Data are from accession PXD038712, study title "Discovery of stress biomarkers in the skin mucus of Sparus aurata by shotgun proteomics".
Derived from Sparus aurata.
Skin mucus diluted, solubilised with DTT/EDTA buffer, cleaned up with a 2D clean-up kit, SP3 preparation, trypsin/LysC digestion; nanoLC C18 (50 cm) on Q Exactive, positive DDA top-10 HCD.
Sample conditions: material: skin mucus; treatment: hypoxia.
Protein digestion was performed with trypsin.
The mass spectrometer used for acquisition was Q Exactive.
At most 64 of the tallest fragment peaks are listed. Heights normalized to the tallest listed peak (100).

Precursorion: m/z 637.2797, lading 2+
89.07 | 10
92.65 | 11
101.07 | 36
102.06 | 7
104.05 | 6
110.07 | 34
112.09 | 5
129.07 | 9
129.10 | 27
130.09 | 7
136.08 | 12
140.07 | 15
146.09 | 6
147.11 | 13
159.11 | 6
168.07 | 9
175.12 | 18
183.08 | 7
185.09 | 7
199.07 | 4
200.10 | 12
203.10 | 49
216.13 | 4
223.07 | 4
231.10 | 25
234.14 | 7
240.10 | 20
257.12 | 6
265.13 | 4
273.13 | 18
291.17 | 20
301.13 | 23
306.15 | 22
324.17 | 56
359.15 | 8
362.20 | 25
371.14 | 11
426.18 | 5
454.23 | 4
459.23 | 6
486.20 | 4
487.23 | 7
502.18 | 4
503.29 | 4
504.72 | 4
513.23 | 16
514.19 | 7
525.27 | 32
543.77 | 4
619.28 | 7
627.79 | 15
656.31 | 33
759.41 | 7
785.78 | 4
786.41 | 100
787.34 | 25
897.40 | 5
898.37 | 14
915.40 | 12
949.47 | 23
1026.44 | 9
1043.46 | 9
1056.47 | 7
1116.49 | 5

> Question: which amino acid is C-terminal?
It is lysine (K).

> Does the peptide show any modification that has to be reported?
No, none to report.

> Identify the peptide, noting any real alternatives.
TEQQMMYAGSK [0.99]

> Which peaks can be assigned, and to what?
[(147.11, "y1 +K"), (234.14, "y2 +S"), (291.17, "y3 +G"), (362.20, "y4 +A"), (525.27, "y5 +Y"), (656.31, "y6 +M"), (787.34, "y7 +M"), (915.40, "y8 +Q"), (1043.46, "y9 +Q"), (231.10, "b2 +TE"), (359.15, "b3 +Q"), (129.10, "y1-H2O"), (130.09, "y1-NH3"), (216.13, "y2-H2O"), (897.40, "y8-H2O"), (898.37, "y8-NH3"), (1026.44, "y9-NH3"), (513.23, "y9-H2O++"), (203.10, "a2"), (101.07, "Q immonium"), (102.06, "E immonium"), (104.05, "M immonium"), (136.08, "Y immonium")]

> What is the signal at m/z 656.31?
m/z 656.31 corresponds to y6, i.e. the last 6 residues (MYAGSK), charge 1+.

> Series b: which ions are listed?
b2 and b3.